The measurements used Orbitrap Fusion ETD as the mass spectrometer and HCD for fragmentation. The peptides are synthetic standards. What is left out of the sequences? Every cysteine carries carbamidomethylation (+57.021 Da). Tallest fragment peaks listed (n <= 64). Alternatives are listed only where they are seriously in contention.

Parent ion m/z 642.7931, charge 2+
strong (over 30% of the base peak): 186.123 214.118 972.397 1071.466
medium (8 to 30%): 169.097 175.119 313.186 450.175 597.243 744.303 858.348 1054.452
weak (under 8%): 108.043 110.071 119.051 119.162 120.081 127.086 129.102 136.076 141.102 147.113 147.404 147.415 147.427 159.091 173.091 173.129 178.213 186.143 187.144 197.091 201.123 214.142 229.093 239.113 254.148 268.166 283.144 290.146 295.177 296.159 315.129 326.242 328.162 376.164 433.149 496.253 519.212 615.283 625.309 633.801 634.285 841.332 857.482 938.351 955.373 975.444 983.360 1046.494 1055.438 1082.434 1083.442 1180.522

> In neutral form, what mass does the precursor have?
In daltons, 1283.572, from (m/z − 1.00728) × 2.

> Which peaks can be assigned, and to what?
imm F: 120.081
y1: 175.119
a2: 186.123
b2-NH3: 197.091
b2: 214.118
int(NN): 229.093
y2: 290.146
b3-H2O: 295.177
b3-NH3: 296.159
b3: 313.186
int(VNN): 328.162
int(NNF): 376.164
y3-NH3: 433.149
y3: 450.175
y4: 597.243
y6-NH3: 841.332
y6: 858.348
y7-NH3: 955.373
y7: 972.397
y8: 1071.466

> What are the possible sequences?
NVVNNFFCDR
Probability correct: 99%